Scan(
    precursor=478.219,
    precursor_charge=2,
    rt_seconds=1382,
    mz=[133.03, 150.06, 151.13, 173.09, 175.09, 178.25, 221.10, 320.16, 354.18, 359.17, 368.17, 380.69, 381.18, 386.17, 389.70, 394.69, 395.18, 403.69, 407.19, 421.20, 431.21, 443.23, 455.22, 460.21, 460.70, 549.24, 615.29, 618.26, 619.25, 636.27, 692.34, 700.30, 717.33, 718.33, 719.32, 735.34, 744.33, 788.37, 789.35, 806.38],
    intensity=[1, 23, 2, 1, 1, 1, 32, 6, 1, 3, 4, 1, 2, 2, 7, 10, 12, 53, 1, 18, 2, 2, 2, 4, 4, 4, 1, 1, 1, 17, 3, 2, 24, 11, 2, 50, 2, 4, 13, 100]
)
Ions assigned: 150.06 y1, 221.10 y2, 320.16 y3, 359.17 b7-H2O²⁺, 368.17 b7²⁺, 394.69 b8-H2O²⁺, 395.18 b8-NH3²⁺, 403.69 b8²⁺, 407.19 y4, 421.20 y8²⁺, 549.24 b5, 615.29 y6, 618.26 b6-H2O, 619.25 b6-NH3, 636.27 b6, 717.33 b7-H2O, 735.34 b7, 744.33 y7, 788.37 b8-H2O, 789.35 b8-NH3, 806.38 b8
Top hit: NPEHASVAM, 99%
Mods: none | Theoretical neutral mass: 954.4229 Da | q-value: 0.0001 | Measured neutral mass: 954.423 Da | Residues whose order the peaks leave open: H4-A5

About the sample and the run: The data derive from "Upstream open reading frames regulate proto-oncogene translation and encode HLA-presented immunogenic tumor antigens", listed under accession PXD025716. Sample origin: Homo sapiens. Immunopeptidome study searching for HLA class I ligands derived from upstream open reading frames (uORFs) in malignant and benign tissues to find tumor-associated antigens. This deposit holds only benign CD34-enriched hematopoietic progenitor cells from five donors, each measured in 3 to 5 technical replicate injections. Sample conditions: material: CD34-enriched hematopoietic progenitor cells from mobilized blood; clinical group: benign (no hematological malignancy); extract: HLA class I peptides (W6/32 immunoaffinity); method: nano-LC-MS/MS, Orbitrap Fusion Lumos, CID, positive. Protease: none. Fragmentation used: CID.